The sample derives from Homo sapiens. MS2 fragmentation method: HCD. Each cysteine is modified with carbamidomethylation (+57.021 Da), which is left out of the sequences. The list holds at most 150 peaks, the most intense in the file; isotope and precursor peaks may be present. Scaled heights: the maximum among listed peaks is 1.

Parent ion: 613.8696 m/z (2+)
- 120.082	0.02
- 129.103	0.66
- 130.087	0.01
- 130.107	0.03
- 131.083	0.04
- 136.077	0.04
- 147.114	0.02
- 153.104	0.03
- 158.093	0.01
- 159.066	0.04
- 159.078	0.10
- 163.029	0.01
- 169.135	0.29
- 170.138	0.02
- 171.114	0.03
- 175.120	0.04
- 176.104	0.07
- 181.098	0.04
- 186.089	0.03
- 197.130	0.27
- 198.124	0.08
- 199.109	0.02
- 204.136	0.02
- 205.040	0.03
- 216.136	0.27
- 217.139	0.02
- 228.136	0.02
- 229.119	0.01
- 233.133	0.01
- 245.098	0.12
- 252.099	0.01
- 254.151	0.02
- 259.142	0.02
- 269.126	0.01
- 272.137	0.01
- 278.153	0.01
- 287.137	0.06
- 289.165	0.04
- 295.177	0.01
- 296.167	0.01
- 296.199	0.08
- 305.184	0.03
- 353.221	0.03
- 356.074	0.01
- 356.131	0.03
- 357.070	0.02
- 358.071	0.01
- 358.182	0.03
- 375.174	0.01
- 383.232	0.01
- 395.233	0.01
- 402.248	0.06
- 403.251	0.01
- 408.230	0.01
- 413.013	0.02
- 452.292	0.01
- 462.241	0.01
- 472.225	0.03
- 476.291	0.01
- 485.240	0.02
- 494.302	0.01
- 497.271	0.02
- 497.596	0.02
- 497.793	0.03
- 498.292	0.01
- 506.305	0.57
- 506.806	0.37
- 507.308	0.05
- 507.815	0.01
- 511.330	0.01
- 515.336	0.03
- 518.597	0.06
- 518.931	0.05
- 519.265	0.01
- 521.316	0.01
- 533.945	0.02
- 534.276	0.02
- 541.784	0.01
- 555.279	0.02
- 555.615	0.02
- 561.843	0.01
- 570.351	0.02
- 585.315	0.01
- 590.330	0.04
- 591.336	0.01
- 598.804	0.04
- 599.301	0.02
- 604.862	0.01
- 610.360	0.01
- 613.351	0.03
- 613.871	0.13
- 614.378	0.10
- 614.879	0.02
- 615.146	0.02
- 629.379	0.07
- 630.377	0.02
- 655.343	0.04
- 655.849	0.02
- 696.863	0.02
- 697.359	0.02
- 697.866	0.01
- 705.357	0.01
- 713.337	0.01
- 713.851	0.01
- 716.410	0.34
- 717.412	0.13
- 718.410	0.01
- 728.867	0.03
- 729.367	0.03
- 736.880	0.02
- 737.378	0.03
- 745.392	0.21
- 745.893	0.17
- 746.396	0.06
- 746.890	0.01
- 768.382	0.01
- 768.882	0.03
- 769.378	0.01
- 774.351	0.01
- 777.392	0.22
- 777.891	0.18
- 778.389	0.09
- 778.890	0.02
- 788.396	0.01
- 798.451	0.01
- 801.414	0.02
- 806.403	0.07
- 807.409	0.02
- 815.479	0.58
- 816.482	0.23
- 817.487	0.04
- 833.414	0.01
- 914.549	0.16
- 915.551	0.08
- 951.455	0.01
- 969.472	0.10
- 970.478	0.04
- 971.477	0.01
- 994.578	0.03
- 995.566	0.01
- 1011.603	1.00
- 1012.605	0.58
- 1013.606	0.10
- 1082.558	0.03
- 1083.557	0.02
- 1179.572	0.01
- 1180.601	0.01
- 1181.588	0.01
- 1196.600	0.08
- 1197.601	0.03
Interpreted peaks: 175.120 (y1 +R), 289.165 (y2 +N), 402.248 (y3 +L), 515.336 (y4 +I), 629.379 (y5 +N), 716.410 (y6 +S), 815.479 (y7 +V), 914.549 (y8 +V), 1011.603 (y9 +P), 506.305 (y9 2+), 570.351 (y10 2+ +K), 216.136 (b2 +SK), 511.330 (b5 +PVV), 158.093 (y1-NH3), 272.137 (y2-NH3), 798.451 (y7-NH3), 994.578 (y9-NH3), 497.793 (y9-NH3 2+), 561.843 (y10-NH3 2+), 198.124 (b2-H2O), 199.109 (b2-NH3), 295.177 (b3-H2O), 395.233 (b4-NH3), 494.302 (b5-NH3), 604.862 (parent-H2O 2+), 613.871 (parent 2+), 169.135 (PV-CO internal), 197.130 (PV internal), 228.136 (NI internal), 296.199 (PVV internal), 383.232 (PVVS internal), 610.360 (PVVSNI internal), 170.138 (PV-CO internal isotope), 217.139 (b2 isotope), 403.251 (y3 isotope), 498.292 (y9-NH3 2+ isotope), 506.806 (y9 2+ isotope), 507.308 (y9 2+ 2nd isotope), 507.815 (y9 2+ 3rd isotope), 614.378 (parent 2+ isotope), 614.879 (parent 2+ 2nd isotope), 630.377 (y5 isotope), 717.412 (y6 isotope), 718.410 (y6 2nd isotope), 816.482 (y7 isotope), 817.487 (y7 2nd isotope), 915.551 (y8 isotope), 1012.605 (y9 isotope), 1013.606 (y9 2nd isotope)
Top candidate: SKPVVSNILNR
How sure: secure
Formula: C53H95N17O16; Precursor mass error: +8.5 ppm; Explained intensity: 60%; Cleavages seen: 10 of 10; Measured neutral mass: 1225.725 Da; Stretches of unproven order: none